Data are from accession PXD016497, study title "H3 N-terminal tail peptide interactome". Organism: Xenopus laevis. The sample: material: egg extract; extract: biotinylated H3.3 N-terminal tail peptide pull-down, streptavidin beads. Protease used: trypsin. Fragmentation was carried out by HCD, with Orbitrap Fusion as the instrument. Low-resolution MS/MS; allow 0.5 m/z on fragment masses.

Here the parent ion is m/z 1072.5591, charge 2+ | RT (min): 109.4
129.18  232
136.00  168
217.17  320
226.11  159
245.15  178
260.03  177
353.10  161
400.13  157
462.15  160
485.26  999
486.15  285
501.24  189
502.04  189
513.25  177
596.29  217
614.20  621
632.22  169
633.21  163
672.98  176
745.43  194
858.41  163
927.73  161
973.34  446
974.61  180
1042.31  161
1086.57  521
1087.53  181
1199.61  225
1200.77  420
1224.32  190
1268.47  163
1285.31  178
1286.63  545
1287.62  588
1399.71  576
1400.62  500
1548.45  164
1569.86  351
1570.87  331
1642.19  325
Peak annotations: 260.03: y2 +LK, 485.26: y4 +PQ, 973.34: y8, 1086.57: y9 +L, 1199.61: y10 +L, 1286.63: y11 +S, 1399.71: y12 +L, 1569.86: y14 +GI, 245.15: b2 +MI, 632.22: b7, 745.43: b8 +I, 129.18: y1-H2O, 596.29: y5-H2O, 217.17: a2, 614.20: y5 or b7-H2O, 858.41: y7 or b9, 1087.53: y9 iso1, 1400.62: y12 iso1, 1570.87: y14 iso1
Best hit: MITSAAGILSLLDEDEPQLK
Confidence in the match: very high, 99%
Formula: C93H158N22O33S
Calculated monoisotopic mass: 2143.1082 Da
Precursor mass error: -2.1 ppm
Intensity explained: 61%
Bonds covered: 10 of 19
Precursor neutral mass: 2143.104 Da